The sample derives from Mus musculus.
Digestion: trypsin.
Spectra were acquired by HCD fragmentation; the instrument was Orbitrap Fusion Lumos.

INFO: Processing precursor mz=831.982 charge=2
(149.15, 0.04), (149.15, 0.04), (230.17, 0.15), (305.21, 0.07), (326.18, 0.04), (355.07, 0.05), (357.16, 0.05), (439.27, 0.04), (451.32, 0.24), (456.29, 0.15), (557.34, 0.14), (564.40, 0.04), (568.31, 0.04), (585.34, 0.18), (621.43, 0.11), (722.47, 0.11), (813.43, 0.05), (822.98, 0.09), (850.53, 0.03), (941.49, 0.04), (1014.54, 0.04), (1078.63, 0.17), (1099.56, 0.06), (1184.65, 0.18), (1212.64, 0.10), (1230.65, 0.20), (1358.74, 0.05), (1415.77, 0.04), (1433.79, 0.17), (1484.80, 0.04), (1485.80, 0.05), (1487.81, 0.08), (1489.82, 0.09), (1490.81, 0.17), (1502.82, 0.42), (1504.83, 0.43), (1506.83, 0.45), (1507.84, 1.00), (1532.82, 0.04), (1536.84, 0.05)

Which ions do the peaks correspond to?
305.21,intact tag
357.16,int. PMQ
439.27,b4-NH3
451.32,y1
456.29,b4
557.34,a5
564.40,y2
568.31,b5-NH3
585.34,b5
621.43,y3
722.47,y4
813.43,b7
822.98,p-H2O++
850.53,y5
941.49,b8
1078.63,y7
1099.56,b10
1184.65,a11
1212.64,b11

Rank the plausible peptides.
ISVREPMQTGIK[TMTpro] (prob. 0.99)

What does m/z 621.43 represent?
That peak, m/z 621.43, is y3: the last 3 residues (GIK), charge 1+.

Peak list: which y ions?
y1, y2, y3, y4, y5 and y7.

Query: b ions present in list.
b4, b5, b7, b8, b10 and b11.